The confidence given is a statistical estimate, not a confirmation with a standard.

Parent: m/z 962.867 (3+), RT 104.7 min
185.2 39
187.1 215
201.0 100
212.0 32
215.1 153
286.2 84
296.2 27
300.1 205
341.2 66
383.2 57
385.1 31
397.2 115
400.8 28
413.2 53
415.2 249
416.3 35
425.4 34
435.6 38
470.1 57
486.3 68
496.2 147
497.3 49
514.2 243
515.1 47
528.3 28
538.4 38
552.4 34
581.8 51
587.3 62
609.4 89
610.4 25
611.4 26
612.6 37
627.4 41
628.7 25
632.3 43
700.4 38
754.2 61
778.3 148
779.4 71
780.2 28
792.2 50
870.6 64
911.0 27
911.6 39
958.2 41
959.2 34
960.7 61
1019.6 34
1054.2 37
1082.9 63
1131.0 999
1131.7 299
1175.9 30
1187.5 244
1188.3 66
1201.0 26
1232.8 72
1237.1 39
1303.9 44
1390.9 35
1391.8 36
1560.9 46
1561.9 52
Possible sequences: {"TLAEVIPGADVFIGLSAGGVLKPEYLEK": 0.99}
PTMs: none
Elemental formula: C134H216N30O40
Monoisotopic mass: 2885.5790 Da
Intensity explained: 63%
Precursor neutral mass: 2885.579 Da
Matched peaks: 552.4 = y4, 341.2 = y5(2+), 778.3 = y6, 1019.6 = y8, 1390.9 = y13, 1560.9 = y15, 911.0 = y17(2+), 960.7 = y18(2+), 1131.0 = y22(2+), 1187.5 = y23(2+), 215.1 = b2, 286.2 = b3, 415.2 = b4, 514.2 = b5, 627.4 = b6, 397.2 = b4-18, 496.2 = b5-18, 609.4 = b6-18, 187.1 = a2, 486.3 = a5, 416.3 = b4 isotope, 497.3 = b5-18 isotope, 515.1 = b5 isotope, 610.4 = b6-18 isotope, 779.4 = y6 isotope, 1391.8 = y13 isotope, 1561.9 = y15 isotope

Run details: The sample was obtained from Methylorubrum extorquens PA1. Sample conditions: strain: PA1; material: bacterial cells. Proteolysis: trypsin. Run on Orbitrap Fusion, fragmented with HCD. MS2 resolution: low (0.5 m/z tolerance).